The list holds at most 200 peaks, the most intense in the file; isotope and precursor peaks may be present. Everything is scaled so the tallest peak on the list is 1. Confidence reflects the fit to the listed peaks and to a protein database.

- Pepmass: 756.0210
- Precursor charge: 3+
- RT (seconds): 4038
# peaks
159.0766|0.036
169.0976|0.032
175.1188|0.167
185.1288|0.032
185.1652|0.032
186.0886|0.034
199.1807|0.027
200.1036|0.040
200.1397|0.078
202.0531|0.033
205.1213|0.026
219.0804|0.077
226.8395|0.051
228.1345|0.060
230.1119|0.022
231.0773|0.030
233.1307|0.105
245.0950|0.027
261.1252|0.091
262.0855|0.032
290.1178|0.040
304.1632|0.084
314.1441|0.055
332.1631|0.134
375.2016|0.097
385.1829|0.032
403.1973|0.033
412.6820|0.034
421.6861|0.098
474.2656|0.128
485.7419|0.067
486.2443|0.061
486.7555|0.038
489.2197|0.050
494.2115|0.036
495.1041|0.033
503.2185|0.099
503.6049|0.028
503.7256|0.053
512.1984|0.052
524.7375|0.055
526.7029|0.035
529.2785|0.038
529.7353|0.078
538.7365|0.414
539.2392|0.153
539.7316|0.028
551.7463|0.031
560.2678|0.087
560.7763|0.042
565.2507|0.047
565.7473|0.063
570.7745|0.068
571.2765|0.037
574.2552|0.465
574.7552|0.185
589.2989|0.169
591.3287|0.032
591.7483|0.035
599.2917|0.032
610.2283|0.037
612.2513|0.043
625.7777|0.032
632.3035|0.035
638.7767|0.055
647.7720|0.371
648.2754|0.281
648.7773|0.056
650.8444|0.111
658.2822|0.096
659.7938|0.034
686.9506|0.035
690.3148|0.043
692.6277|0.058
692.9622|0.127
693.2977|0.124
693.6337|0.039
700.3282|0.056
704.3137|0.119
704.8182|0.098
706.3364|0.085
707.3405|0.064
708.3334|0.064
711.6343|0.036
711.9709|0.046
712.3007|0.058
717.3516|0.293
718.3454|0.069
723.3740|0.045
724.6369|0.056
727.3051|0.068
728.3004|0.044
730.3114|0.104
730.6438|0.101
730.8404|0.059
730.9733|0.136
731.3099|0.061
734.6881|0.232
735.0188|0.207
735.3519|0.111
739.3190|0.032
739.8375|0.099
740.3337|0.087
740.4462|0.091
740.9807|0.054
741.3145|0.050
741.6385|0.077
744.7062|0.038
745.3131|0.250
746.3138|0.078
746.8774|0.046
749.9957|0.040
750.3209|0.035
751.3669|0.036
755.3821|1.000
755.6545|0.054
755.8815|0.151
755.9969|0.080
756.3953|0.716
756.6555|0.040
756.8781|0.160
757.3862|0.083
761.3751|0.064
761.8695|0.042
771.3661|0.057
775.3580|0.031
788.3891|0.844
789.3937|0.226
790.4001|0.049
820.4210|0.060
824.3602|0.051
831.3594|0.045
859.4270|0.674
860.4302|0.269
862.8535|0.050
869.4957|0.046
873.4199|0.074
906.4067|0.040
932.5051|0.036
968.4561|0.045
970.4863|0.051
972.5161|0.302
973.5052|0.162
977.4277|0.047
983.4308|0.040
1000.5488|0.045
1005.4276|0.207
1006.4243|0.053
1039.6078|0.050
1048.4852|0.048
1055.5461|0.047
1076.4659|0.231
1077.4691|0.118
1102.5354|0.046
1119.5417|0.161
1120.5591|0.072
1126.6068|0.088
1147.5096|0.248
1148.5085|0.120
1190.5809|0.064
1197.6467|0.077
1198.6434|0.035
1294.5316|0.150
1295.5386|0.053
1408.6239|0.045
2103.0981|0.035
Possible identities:
1) ADRDEASPYAAM(+15.99)LAAQDVAER [99%]
Molecular formula: C93H148N28O36S; Theoretical neutral mass: 2265.0332 Da; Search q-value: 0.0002; Neutral mass: 2265.041 Da
Fragment annotation:
| m/z | ion |
|---|---|
| 788.3891 | y7 |
| 859.4270 | y8 |
| 574.2552 | b11++ |
| 538.7365 | b10++ |
| 647.7720 | b12++ |
| 972.5161 | y9 |
| 717.3516 | y6 |
| 648.2754 | b12++ isotope |
| 860.4302 | y8 isotope |
| 745.3131 | b7 |
| 1147.5096 | b11 |
| 734.6881 | p-CH4SO+++ |
| 1076.4659 | b10 |
| 789.3937 | y7 isotope |
| 735.0188 | p-CH4SO+++ isotope |
| 1005.4276 | b9 |
| 574.7552 | b11++ isotope |
| 589.2989 | y5 |
| 175.1188 | y1 |
| 1119.5417 | y10 |
| 539.2392 | b10++ isotope |
| 1294.5316 | b12 |
| 332.1631 | int. PYA |
| 474.2656 | y4 |
| 1148.5085 | b11 isotope |
| 704.3137 | b13++ |
| 1077.4691 | b10 isotope |
| 735.3519 | p-CH4SO+++ 2nd isotope |
| 233.1307 | int. PY-CO |
| 503.2185 | b9++ |
| 739.8375 | b14++ |
| 704.8182 | b13++ isotope |
| 421.6861 | b8++ |
| 375.2016 | y3 |
| 658.2822 | b6 |
| 261.1252 | int. PY |
| 560.2678 | y10++ |
| 740.3337 | b14++ isotope |
| 304.1632 | y2 |
| 529.7353 | b10-H2O++ |
| 746.3138 | b7 isotope |
| 219.0804 | int. AM(+15.99) |
| 727.3051 | b7-H2O |
| 761.3751 | y14++ |
| 1190.5809 | y11 |
| 565.7473 | b11-NH3++ |
| 730.8404 | b14-H2O++ |
| 771.3661 | y7-NH3 |
| 648.7773 | b12++ 2nd isotope |
| 700.3282 | y6-NH3 |
| 638.7767 | b12-H2O++ |
| 1006.4243 | b9 isotope |
| 1295.5386 | b12 isotope |
| 824.3602 | b8-H2O |
| 790.4001 | y7 2nd isotope |
| 1055.5461 | y10-CH4SO |
| 977.4277 | a9 |
| 565.2507 | b11-H2O++ |
| 1102.5354 | y10-NH3 |
| 200.1036 | int. AQ |
| 290.1178 | int. AAM(+15.99) |
| 486.7555 | y9++ |
| 494.2115 | b9-H2O++ |
| 159.0766 | a2 |
| 412.6820 | b8-H2O++ |
| 403.1973 | int. PYAA |
| 185.1288 | int. LA |
| 775.3580 | b15++ |

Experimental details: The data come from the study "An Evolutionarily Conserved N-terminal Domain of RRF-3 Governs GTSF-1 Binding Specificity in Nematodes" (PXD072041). Species listed for the study: Caenorhabditis briggsae and Pristionchus pacificus. Digested with trypsin. The spectra come from Q Exactive Plus, and fragmentation was by HCD.